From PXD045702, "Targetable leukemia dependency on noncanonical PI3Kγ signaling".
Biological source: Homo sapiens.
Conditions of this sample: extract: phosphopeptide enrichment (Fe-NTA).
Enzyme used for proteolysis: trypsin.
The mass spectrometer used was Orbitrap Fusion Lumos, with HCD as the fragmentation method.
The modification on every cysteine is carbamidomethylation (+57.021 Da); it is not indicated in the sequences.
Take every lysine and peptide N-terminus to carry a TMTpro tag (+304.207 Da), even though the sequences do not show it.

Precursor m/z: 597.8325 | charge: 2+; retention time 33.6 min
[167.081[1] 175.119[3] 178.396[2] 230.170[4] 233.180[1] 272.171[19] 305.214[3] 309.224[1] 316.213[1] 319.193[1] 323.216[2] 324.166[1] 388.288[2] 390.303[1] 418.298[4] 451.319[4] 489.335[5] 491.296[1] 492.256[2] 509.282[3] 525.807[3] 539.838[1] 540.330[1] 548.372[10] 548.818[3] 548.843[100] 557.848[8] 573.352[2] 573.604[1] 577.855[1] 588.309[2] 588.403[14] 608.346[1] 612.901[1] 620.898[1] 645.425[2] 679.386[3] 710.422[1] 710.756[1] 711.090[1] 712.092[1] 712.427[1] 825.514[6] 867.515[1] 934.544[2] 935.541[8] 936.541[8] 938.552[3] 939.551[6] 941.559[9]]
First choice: LAVPAS(+79.97)PR (confident, 98%)
Modifications: phosphorylation on S6
Chemical formula: C44[13C]7H89N12[15N]2O16P
Bond coverage: 5 of 7
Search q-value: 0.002
Protein's organism: Homo sapiens
Measured neutral mass: 1193.650 Da
Order not shown by the fragments: P4-S6
Fragment ions:
- 548.843: precursor-H3PO4^2
- 272.171: y2
- 588.403: b3
- 825.514: b6-H3PO4
- 489.335: b2
- 418.298: b1
- 305.214: intact tag
- 175.119: y1
- 509.282: y5-H3PO4
- 679.386: y7-H3PO4
- 390.303: a1
- 608.346: y6-H3PO4